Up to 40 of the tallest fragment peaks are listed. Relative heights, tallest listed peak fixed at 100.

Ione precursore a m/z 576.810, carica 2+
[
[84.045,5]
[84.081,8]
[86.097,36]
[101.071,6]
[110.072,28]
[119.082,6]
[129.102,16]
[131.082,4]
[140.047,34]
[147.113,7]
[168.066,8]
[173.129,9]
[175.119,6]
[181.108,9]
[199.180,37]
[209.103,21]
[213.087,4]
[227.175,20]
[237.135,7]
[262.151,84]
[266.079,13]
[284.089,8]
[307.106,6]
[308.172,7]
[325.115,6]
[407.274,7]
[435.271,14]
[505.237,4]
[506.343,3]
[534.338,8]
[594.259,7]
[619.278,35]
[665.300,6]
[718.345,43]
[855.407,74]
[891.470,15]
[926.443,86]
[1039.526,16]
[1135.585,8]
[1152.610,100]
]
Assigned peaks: y1 (175.119) | y2 (262.151) | y4 (505.237) | y5 (619.278) | y6 (718.345) | y7 (855.407) | y8 (926.443) | y9 (1039.526) | b2 (227.175) | b4 (435.271) | b5 (534.338) | b8 (891.470) | a2 (199.180) | a4 (407.274) | a5 (506.343) | precursor (1152.610) | internal-AH-CO (181.108) | internal-AH (209.103) | internal-HV (237.135) | internal-AHV (308.172) | Q-NH3 immonium (84.045) | L/I immonium (86.097) | Q immonium (101.071) | H immonium (110.072)
Possible identities:
#1 LIAHVNQDSR: secure, 99%
Calculated mass: 1151.6047 Da | Share of listed intensity explained: 82% | Bond coverage: 8 of 9 | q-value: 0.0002 | Protein match: Alpha-mannosidase (NEMVEDRAFT_v1g244860, A7SFA1)

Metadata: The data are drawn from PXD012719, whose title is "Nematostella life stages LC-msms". This sample is of Nematostella vectensis origin. Protein cleavage by trypsin. Tandem mass spectra were obtained on Q Exactive. Fragment peaks have been charge-reduced to 1+ wherever their charge could be determined.